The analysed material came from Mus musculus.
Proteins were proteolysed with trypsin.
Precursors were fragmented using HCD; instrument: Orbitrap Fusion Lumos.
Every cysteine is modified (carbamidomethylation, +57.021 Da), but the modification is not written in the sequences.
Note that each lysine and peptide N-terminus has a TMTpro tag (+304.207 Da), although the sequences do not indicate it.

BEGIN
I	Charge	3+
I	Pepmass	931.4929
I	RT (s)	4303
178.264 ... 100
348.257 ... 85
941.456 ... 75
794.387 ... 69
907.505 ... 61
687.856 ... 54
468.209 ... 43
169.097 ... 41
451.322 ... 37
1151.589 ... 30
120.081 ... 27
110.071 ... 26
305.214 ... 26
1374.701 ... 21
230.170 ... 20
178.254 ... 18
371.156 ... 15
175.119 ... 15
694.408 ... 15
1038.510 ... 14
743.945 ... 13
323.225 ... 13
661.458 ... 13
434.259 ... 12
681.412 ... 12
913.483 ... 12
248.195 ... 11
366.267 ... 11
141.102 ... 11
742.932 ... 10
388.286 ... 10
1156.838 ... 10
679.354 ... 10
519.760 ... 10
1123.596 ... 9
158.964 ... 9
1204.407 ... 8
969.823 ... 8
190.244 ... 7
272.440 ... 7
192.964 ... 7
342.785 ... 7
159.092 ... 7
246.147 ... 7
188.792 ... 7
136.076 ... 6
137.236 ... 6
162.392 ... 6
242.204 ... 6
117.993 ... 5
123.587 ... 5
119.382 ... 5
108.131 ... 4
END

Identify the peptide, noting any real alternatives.
ESGTDFPIPAVPPGTDPETEK
Conf.: 0.99
Close rivals: none

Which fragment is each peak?
* 941.456 = b6
* 794.387 = b5
* 907.505 = y5
* 687.856 = y10++
* 468.209 = internal PPGTD
* 451.322 = y1
* 1151.589 = b8
* 120.081 = immonium F
* 305.214 = tag ion
* 1374.701 = y10
* 371.156 = internal PGTD
* 1038.510 = b7
* 434.259 = b1
* 681.412 = y3
* 679.354 = b4
* 1123.596 = y7

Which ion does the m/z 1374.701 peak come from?
m/z 1374.701 is identified as y10, representing the last 10 residues (PPGTDPETEK), charge 1+.

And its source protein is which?
Septin-4 (Septin4, P28661), residues 431 to 451.

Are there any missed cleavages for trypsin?
No missed cleavages.

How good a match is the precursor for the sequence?
m/z (calc) = 931.4877; error = +5.6 ppm.